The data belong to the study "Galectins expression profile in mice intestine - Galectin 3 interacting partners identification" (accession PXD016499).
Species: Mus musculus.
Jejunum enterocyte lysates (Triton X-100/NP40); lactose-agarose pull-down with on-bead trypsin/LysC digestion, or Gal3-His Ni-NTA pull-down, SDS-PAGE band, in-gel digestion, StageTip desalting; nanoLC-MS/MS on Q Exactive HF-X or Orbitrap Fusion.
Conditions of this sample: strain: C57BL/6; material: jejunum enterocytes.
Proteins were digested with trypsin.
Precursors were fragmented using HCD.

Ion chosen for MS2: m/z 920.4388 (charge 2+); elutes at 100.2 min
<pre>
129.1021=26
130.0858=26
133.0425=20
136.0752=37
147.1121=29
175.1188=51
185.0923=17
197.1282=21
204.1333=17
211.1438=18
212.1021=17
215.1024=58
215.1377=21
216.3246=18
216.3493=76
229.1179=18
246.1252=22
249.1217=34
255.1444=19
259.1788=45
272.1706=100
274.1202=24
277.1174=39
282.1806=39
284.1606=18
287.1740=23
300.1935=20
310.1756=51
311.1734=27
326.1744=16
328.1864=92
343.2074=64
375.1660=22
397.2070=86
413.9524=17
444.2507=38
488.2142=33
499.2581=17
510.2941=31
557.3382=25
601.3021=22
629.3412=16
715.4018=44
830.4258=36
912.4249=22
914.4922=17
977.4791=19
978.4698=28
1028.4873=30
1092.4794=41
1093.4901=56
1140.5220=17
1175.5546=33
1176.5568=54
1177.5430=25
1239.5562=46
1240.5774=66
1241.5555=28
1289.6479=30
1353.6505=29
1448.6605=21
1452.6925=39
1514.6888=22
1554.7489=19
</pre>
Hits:
  (+42.01)-ATLC(+57.02)LFDM(+15.99)DGTLTAPR (99%)
PTMs: acetylation on the N-terminus, carbamidomethylation on C4 and oxidation on M8 | Monoisotopic mass: 1838.8543 Da | Cleavages seen: 13 of 15 | Measured neutral mass: 1838.863 Da | Residues whose order the peaks leave open: A1-T2, G10-T11
Annotation:
- y2, 272.1706
- b3, 328.1864
- y3, 343.2074
- b2, 215.1024
- b3-H2O, 310.1756
- y1, 175.1188
- y11, 1239.5562
- y7, 715.4018
- y10, 1092.4794
- y4, 444.2507
- y8, 830.4258
- b4, 488.2142
- y5, 557.3382
- b5, 601.3021
- int(TLC(+57.02)), 375.1660
- immonium C(cam), 133.0425
- a3, 300.1935
- y2-NH3, 255.1444
- y9, 977.4791